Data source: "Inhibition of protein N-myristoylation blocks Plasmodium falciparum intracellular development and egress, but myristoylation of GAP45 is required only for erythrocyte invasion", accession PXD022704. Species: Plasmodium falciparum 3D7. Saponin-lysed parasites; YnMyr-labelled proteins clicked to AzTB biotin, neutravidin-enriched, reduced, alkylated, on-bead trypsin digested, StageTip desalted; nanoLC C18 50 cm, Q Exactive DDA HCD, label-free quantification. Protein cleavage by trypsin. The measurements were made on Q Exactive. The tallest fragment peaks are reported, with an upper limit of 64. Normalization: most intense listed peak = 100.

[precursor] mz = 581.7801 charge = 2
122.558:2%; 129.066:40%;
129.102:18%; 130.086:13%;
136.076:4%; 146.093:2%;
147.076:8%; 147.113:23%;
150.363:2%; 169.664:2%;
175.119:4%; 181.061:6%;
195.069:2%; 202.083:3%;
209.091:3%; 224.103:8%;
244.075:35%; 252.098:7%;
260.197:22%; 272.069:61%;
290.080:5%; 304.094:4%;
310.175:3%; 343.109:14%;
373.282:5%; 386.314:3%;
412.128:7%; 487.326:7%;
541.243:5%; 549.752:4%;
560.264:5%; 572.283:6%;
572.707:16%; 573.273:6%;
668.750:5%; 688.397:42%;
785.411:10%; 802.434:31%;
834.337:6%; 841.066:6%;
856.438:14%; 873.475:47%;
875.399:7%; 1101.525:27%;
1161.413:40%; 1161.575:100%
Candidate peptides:
1) EC[Carbamidomethyl]ANSNNILK 0.99
Elemental formula: C46H79N15O18S
Bonds covered: 7 of 9
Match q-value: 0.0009
Source protein: High molecular weight rhoptry protein 3 (RhopH3, Q8I395)
Location: 243-252
Organism: Plasmodium falciparum
Neutral mass: 1161.546 Da
Marked peaks: 147.11 y1, 260.20 y2, 373.28 y3, 487.33 y4, 688.40 y6, 802.43 y7, 873.48 y8, 290.08 b2, 129.10 y1-H2O, 130.09 y1-NH3, 785.41 y7-NH3, 856.44 y8-NH3, 272.07 b2-H2O, 343.11 b3-H2O, 573.27 p-NH3^2, 202.08 int. NS